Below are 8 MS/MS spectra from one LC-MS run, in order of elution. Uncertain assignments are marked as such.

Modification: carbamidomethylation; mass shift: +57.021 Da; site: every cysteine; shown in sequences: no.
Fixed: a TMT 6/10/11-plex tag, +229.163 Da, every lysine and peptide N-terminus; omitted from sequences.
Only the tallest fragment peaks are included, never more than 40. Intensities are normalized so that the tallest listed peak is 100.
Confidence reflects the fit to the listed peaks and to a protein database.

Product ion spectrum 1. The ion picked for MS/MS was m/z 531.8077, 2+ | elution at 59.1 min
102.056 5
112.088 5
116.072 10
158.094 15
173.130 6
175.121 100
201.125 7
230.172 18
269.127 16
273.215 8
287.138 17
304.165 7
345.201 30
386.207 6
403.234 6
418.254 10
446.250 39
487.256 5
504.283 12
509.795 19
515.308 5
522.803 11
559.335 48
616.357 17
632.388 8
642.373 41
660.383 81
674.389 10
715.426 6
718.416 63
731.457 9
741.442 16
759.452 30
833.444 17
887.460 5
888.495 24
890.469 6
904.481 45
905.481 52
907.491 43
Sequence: unassigned
Neutral mass: 1061.601 Da

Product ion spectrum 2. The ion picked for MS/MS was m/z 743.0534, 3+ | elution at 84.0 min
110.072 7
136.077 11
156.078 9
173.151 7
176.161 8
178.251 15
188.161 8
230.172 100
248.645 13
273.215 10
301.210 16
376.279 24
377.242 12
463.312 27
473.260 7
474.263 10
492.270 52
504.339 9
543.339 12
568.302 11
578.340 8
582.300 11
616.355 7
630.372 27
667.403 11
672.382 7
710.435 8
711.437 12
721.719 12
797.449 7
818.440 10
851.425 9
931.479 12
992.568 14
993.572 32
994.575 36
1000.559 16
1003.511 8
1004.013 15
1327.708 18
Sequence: not identified
Neutral mass: 2226.138 Da

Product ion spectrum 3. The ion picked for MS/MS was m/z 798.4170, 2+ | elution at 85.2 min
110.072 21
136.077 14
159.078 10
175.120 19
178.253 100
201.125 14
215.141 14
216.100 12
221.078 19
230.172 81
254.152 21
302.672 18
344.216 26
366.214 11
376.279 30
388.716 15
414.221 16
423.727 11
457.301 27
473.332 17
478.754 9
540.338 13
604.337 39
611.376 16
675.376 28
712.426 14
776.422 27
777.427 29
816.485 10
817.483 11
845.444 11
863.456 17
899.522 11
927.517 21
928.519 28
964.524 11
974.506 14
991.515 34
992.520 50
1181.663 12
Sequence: unknown
Neutral mass: 1594.819 Da

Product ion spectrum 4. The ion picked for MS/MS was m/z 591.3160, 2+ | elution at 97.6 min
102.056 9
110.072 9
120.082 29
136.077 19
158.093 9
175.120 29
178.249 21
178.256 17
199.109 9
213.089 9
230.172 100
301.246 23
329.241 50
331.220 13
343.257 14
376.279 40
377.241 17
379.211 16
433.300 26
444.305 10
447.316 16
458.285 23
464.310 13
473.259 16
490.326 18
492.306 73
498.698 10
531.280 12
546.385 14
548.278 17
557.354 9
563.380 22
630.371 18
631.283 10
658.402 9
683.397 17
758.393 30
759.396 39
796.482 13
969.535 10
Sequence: no confident match
Neutral mass: 1180.617 Da

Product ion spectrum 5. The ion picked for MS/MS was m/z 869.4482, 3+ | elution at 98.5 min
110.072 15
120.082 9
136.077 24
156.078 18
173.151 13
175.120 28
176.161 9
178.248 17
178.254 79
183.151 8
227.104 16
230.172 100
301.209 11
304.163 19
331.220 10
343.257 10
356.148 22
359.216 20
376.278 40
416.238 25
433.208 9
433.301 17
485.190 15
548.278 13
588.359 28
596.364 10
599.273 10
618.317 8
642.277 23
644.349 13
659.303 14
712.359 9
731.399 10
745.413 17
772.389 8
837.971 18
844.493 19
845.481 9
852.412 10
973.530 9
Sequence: not identified
Neutral mass: 2605.323 Da

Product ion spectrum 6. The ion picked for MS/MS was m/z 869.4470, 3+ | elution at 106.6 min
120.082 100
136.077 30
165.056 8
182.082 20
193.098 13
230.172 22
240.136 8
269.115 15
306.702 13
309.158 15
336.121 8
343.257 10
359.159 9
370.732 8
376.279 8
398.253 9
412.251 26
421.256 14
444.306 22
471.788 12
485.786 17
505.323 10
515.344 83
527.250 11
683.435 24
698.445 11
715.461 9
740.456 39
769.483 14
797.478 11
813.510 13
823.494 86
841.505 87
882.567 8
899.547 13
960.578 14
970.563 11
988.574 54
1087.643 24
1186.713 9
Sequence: no reliable match
Neutral mass: 2605.319 Da

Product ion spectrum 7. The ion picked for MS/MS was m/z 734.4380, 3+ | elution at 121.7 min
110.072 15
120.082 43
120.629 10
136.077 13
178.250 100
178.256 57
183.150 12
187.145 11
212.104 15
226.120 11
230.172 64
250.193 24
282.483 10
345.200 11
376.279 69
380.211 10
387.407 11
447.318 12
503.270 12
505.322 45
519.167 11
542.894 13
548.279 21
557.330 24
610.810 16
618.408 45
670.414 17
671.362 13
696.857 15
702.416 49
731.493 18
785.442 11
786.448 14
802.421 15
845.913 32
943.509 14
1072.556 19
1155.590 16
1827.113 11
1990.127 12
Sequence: NGGVLDGTETLAILIEK
Assignment confidence: very high
Lower-ranked matches: none
PTMs: only the fixed ones; Formula: C92[13C]8H171N21[15N]2O31; Calculated monoisotopic mass: 2200.2720 Da; Explained intensity: 36%; Protein match: DUF2179 domain-containing protein (Dhaf_2267, B8FST7); Residues: 143-159; Taxon: Desulfitobacterium hafniense; Neutral mass: 2200.292 Da; Residues the ladder does not order: N1-V4, G7-T8, T10-I13
Fragment annotation: 376.279: y1 | 230.172: intact tag | 505.322: y2 | 618.408: y3 | 557.330: b4 | 1072.556: b9 | 731.493: y4 | 670.414: b5 | 1155.590: b10-H2O | 943.509: b8 | 785.442: b6

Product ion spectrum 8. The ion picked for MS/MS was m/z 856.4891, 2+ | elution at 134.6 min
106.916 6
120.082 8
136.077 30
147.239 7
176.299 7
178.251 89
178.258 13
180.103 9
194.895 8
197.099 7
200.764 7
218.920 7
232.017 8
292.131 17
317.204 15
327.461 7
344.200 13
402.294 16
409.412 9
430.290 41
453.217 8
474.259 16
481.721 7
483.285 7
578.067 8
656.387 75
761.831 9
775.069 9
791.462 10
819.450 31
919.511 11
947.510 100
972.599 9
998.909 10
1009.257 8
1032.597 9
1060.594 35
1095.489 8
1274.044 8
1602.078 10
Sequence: SIPEYQLIM[Oxidation]FLI
Assignment confidence: moderate
Lower-ranked matches: none
Neutral mass: 1710.964 Da
Fragment annotation: 947.510: b6 | 656.387: b4 | 430.290: b2 | 1060.594: b7 | 819.450: b5 | 136.077: Y immonium | 292.131: int YQ | 402.294: a2 | 317.204: b1 | 919.511: a6 | 1032.597: a7 | 120.082: F immonium

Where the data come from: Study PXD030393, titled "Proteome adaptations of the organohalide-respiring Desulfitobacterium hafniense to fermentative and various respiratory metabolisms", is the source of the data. organism=Desulfitobacterium hafniense DCB-2. Desulfitobacterium hafniense strain DCB-2 was grown in six conditions (pyruvate fermentation and five respiratory combinations of electron donors: pyruvate, lactate, H2; and acceptors: fumarate, the organohalide 3-chloro-4-hydroxyphenylacetate) to identify proteins linked to each energy metabolism. Triplicate cultures (18 samples) were split over two TMT10plex sets with a pooled bridge channel, each set fractionated into 12 OFF-Gel fractions. The sample: strain: DCB-2; material: cells; extract: OFF-Gel peptide fraction; fraction: 01. The digest was prepared with trypsin. Precursors were fragmented using HCD; instrument: Orbitrap Fusion Lumos.